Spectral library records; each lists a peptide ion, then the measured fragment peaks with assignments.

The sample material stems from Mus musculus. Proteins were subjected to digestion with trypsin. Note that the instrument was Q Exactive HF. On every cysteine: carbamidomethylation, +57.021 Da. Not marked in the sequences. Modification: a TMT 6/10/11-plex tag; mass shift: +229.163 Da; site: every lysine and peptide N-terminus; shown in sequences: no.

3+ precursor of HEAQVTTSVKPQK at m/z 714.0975
mz = 110.072 int = 6 assignment = Imm-H
mz = 136.076 int = 6
mz = 173.150 int = 7
mz = 175.119 int = 5
mz = 175.156 int = 3
mz = 176.160 int = 5
mz = 186.153 int = 4
mz = 188.160 int = 6
mz = 229.167 int = 3
mz = 230.171 int = 100 assignment = tag ion
mz = 267.109 int = 3
mz = 313.244 int = 3
mz = 329.239 int = 3
mz = 339.234 int = 7 assignment = a1
mz = 345.189 int = 3
mz = 348.188 int = 4 assignment = b4++
mz = 367.230 int = 16 assignment = b1
mz = 376.276 int = 34 assignment = y1
mz = 468.278 int = 3 assignment = a2
mz = 479.827 int = 5 assignment = y4++
mz = 489.360 int = 4
mz = 496.273 int = 16 assignment = b2
mz = 504.336 int = 4 assignment = y2
mz = 554.313 int = 3
mz = 567.310 int = 10 assignment = b3
mz = 601.388 int = 47 assignment = y3
mz = 695.369 int = 16 assignment = b4
mz = 697.410 int = 3
mz = 710.372 int = 3
mz = 719.452 int = 3
mz = 746.462 int = 4
mz = 770.451 int = 5 assignment = b10++
mz = 794.438 int = 7 assignment = b5
mz = 801.524 int = 3
mz = 958.647 int = 6 assignment = y4
mz = 963.505 int = 3
mz = 992.079 int = 5
mz = 1083.565 int = 3 assignment = b8
mz = 1164.618 int = 3 assignment = b9-H2O
mz = 1346.845 int = 4 assignment = y8
Match confidence: secure, 99%

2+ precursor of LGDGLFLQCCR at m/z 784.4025
mz = 101.072 int = 7 assignment = Imm-Q
mz = 112.087 int = 7 assignment = Imm-R-NH3
mz = 120.081 int = 37 assignment = Imm-F
mz = 133.043 int = 9 assignment = Imm-C(cam)
mz = 158.093 int = 13 assignment = y1-NH3
mz = 171.076 int = 16
mz = 175.119 int = 26 assignment = y1
mz = 188.160 int = 15
mz = 230.171 int = 100 assignment = tag ion
mz = 248.181 int = 8
mz = 272.124 int = 8
mz = 287.192 int = 13
mz = 315.260 int = 16 assignment = a1
mz = 318.123 int = 12 assignment = y2-NH3
mz = 335.150 int = 8 assignment = y2
mz = 343.254 int = 12 assignment = b1
mz = 400.276 int = 7 assignment = b2
mz = 469.334 int = 14
mz = 478.155 int = 13 assignment = y3-NH3
mz = 497.329 int = 12
mz = 515.304 int = 34 assignment = b3
mz = 572.325 int = 19 assignment = b4
mz = 610.413 int = 8
mz = 657.414 int = 16 assignment = a5
mz = 685.410 int = 34 assignment = b5
mz = 709.411 int = 24
mz = 751.935 int = 20
mz = 804.483 int = 12 assignment = a6
mz = 822.495 int = 9
mz = 823.492 int = 10
mz = 832.479 int = 34 assignment = b6
mz = 945.560 int = 7 assignment = b7
mz = 1053.499 int = 56 assignment = y8
mz = 1225.547 int = 13 assignment = y10
mz = 1344.739 int = 9
mz = 1345.736 int = 13
mz = 1347.745 int = 10
mz = 1409.666 int = 7
mz = 1410.669 int = 18
mz = 1412.672 int = 11
Match confidence: secure, 99%

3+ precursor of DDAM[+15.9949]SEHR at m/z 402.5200
mz = 101.072 int = 94
mz = 110.072 int = 64 assignment = Imm-H
mz = 112.087 int = 10 assignment = Imm-R-NH3
mz = 116.071 int = 6
mz = 145.932 int = 6
mz = 155.082 int = 7
mz = 158.092 int = 8 assignment = y1-NH3
mz = 161.150 int = 6
mz = 172.108 int = 60
mz = 175.119 int = 84 assignment = y1
mz = 176.160 int = 8
mz = 185.081 int = 13
mz = 189.861 int = 6
mz = 195.396 int = 6
mz = 199.071 int = 7
mz = 200.104 int = 7
mz = 221.731 int = 6
mz = 230.171 int = 77 assignment = tag ion
mz = 247.196 int = 7
mz = 259.198 int = 7
mz = 267.109 int = 9
mz = 290.146 int = 8
mz = 302.202 int = 7
mz = 302.562 int = 24
mz = 312.178 int = 31 assignment = y2
mz = 316.218 int = 8
mz = 345.198 int = 24 assignment = b1
mz = 376.276 int = 9
mz = 388.239 int = 13
mz = 404.944 int = 10
mz = 419.997 int = 12
mz = 420.990 int = 7
mz = 460.225 int = 100 assignment = b2
mz = 473.293 int = 9
mz = 491.305 int = 50
mz = 528.253 int = 30 assignment = y4
mz = 531.264 int = 43 assignment = b3
mz = 606.331 int = 53
mz = 677.366 int = 26
mz = 1148.538 int = 6
Match confidence: secure, 99%

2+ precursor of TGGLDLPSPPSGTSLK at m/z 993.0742
mz = 110.072 int = 12
mz = 120.081 int = 6
mz = 136.076 int = 6
mz = 138.055 int = 5
mz = 143.118 int = 9
mz = 173.150 int = 6
mz = 175.119 int = 9
mz = 175.157 int = 5
mz = 176.160 int = 6
mz = 185.092 int = 5 assignment = int PS
mz = 186.153 int = 5
mz = 188.160 int = 8
mz = 230.170 int = 98 assignment = tag ion
mz = 303.223 int = 4 assignment = a1
mz = 315.260 int = 5
mz = 331.218 int = 11 assignment = b1
mz = 343.255 int = 5
mz = 376.276 int = 43 assignment = y1
mz = 388.240 int = 6 assignment = b2
mz = 433.298 int = 5
mz = 445.262 int = 12 assignment = b3
mz = 458.282 int = 8
mz = 489.360 int = 8 assignment = y2
mz = 490.319 int = 9
mz = 508.806 int = 4
mz = 530.351 int = 11 assignment = a4
mz = 558.347 int = 7 assignment = b4
mz = 576.393 int = 9 assignment = y3
mz = 587.326 int = 6
mz = 658.360 int = 5
mz = 673.373 int = 100 assignment = b5
mz = 734.461 int = 6 assignment = y5
mz = 786.458 int = 18 assignment = b6
mz = 915.465 int = 8
mz = 918.549 int = 12 assignment = y7
mz = 970.544 int = 7 assignment = b8
mz = 1015.601 int = 32 assignment = y8
mz = 1028.549 int = 5
mz = 1099.586 int = 6
mz = 1199.684 int = 10 assignment = y10
Match confidence: secure, 99%

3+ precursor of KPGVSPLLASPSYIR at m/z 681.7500
mz = 110.072 int = 15
mz = 120.081 int = 7
mz = 136.076 int = 14 assignment = Imm-Y
mz = 173.150 int = 7
mz = 175.119 int = 20 assignment = y1
mz = 183.149 int = 8 assignment = int PL-CO
mz = 188.160 int = 8
mz = 211.144 int = 7 assignment = int PL
mz = 230.170 int = 100 assignment = tag ion
mz = 247.197 int = 8
mz = 248.181 int = 8
mz = 280.221 int = 14
mz = 294.218 int = 7 assignment = b1++
mz = 315.259 int = 7
mz = 343.254 int = 13
mz = 371.256 int = 12 assignment = b3++
mz = 376.276 int = 22
mz = 400.276 int = 9
mz = 406.792 int = 27
mz = 420.790 int = 11 assignment = b4++
mz = 450.308 int = 10
mz = 455.299 int = 9 assignment = b5-H2O++
mz = 464.305 int = 23 assignment = b5++
mz = 473.330 int = 7
mz = 492.266 int = 8
mz = 555.377 int = 10
mz = 569.374 int = 22 assignment = b7++
mz = 587.429 int = 20 assignment = b1
mz = 596.397 int = 7
mz = 617.384 int = 9
mz = 625.916 int = 8 assignment = b8++
mz = 635.350 int = 12 assignment = y5
mz = 649.388 int = 20
mz = 722.384 int = 12 assignment = y6
mz = 793.422 int = 21 assignment = y7
mz = 906.506 int = 17 assignment = y8
mz = 1019.593 int = 8 assignment = y9
mz = 1116.644 int = 14 assignment = y10
mz = 1203.669 int = 8 assignment = y11
mz = 1456.818 int = 12 assignment = y14
Match confidence: secure, 99%